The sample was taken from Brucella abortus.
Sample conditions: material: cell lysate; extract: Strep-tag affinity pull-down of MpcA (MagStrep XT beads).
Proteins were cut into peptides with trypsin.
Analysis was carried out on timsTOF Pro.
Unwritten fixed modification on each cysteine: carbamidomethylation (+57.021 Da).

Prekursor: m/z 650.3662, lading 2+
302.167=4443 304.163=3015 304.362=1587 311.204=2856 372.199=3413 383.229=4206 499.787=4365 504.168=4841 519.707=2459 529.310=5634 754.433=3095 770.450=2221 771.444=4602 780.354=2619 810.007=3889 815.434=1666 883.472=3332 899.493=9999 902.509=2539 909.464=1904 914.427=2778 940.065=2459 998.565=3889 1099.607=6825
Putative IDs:
  TVTVEQIGSPIR (probable)
PTMs: none; Matched intensity: 47%; Backbone bonds with an ion: 5 of 11; From protein: Large ribosomal subunit protein uL30 (rpmD, Q57CS6); Neutral mass: 1298.718 Da
Peak identities:
* 529.310 = y5
* 770.450 = y7
* 899.493 = y8
* 998.565 = y9
* 499.787 = y9(2+)
* 1099.607 = y10
* 302.167 = b3
* 383.229 = b4-H2O